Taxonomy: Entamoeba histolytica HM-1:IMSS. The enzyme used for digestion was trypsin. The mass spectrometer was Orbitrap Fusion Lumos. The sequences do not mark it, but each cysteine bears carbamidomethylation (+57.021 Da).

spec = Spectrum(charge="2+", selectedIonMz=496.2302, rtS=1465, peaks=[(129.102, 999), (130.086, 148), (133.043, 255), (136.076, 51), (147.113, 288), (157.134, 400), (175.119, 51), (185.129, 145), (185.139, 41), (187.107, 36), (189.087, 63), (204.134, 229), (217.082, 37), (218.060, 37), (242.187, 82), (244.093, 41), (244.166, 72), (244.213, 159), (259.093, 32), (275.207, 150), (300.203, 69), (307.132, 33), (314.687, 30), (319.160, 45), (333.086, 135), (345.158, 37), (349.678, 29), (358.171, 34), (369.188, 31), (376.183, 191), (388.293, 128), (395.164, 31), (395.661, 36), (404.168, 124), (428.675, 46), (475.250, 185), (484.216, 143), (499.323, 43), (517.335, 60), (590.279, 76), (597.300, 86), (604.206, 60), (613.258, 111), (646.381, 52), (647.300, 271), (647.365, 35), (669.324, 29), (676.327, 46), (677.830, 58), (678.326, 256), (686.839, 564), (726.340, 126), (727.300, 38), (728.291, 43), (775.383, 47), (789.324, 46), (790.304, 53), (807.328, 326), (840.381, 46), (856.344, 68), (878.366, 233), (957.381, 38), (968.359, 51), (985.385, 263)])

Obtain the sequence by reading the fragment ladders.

The precursor m/z of 496.2302 at charge 2+ translates to a neutral mass of 990.446 Da.

y series read C-terminus first; origin at water plus a proton (19.018):
y1 147.113: +128.095 = K
y2 204.134: +57.021 = G
y3 319.160: +115.026 = D
y4 376.183: +57.023 = G
y5 475.250: +99.067 = V
y6 590.279: +115.029 = D
y7 647.300: +57.021 = G
y8 807.328: +160.028 = C(+57.02)
y9 878.366: +71.038 = A
From the last y ion to the intact peptide (MH+): 113.09 = L/I

b ladder (N-terminus first), start = proton (1.007):
b2 185.129: +184.122 = possibly A + L/I
b3 345.158: +160.029 = C(+57.02)

So the match is LACGDVGDGK, and its mass works out to 990.444 Da. The masses do not tell L from I, so that choice is not read from the ladders.

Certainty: very high, 99%
What each peak is:
  147.113 y1
  204.134 y2
  319.160 y3
  376.183 y4
  475.250 y5
  590.279 y6
  647.300 y7
  807.328 y8
  404.168 y8^2
  878.366 y9
  185.129 b2
  345.158 b3
  129.102 y1-H2O
  130.086 y1-NH3
  187.107 y2-NH3
  358.171 y4-H2O
  789.324 y8-H2O
  790.304 y8-NH3
  395.164 y8-H2O^2
  395.661 y8-NH3^2
  157.134 a2
  333.086 int CGD
  133.043 C(cam) immonium